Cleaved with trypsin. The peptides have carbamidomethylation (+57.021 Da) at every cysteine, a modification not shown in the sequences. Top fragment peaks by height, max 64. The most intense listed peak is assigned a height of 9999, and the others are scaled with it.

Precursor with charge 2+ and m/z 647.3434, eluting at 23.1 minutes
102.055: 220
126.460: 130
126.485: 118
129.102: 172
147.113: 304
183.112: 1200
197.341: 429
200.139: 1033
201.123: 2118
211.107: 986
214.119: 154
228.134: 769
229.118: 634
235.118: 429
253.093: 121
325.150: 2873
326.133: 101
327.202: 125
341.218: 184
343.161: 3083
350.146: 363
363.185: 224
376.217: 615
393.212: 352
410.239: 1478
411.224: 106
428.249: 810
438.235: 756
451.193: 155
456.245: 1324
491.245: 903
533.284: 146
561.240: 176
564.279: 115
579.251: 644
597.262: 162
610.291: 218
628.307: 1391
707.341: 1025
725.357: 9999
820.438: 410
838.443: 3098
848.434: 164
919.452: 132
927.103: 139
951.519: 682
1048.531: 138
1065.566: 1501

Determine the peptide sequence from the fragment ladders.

Precursor (2+) at m/z 647.3434: neutral mass 1292.672 Da.

For the y series, read from the C-terminus and start from water plus a proton (19.018):
y1 147.113: +128.095 = K
y3 376.217: +229.104 = possibly Q + T (order not shown)
y4 491.245: +115.028 = D
y5 628.307: +137.062 = H
y6 725.357: +97.050 = P
y7 838.443: +113.086 = L/I
y8 951.519: +113.076 = L/I
y9 1065.566: +114.047 = N
Subtract the last y ion from the whole peptide (MH+): 228.11 = possibly D + L/I, or E + V (order not shown)

We read the b series from the N-terminus, starting from a proton (1.007):
b2 229.118: +228.111 = possibly D + L/I, or E + V, or M + P (order not shown)
b3 343.161: +114.043 = N
b4 456.245: +113.084 = L/I

Result: {228.111}NLLPHD{229.104}K, incomplete where a mass is shown. L = Leu or Ile.

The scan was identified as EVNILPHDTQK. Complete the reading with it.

228.111 = EV (calculated 228.111)
229.104 = TQ (calculated 229.106)
The peptide's calculated mass is 1292.672 Da.

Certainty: high
Explained peaks: 725.357 y6, 838.443 y7, 343.161 b3, 325.150 b3-H2O, 201.123 a2, 1065.566 y9, 628.307 y5, 456.245 b4, 200.139 internal-NI-CO, 707.341 y6-H2O, 211.107 b2-H2O, 491.245 y4, 428.249 a4, 228.134 internal-NI, 438.235 b4-H2O, 951.519 y8, 579.251 internal-PHDTQ, 229.118 b2, 376.217 y3, 235.118 internal-PH, 820.438 y7-H2O, 350.146 internal-PHD, 147.113 y1, 363.185 y6²⁺, 102.055 a1, 610.291 y5-H2O, 341.218 internal-NIL, 129.102 y1-H2O, 451.193 internal-PHDT, 214.119 internal-VN, 533.284 y9²⁺, 1048.531 y9-NH3, 327.202 internal-VNI, 253.093 internal-HD, 326.133 b3-NH3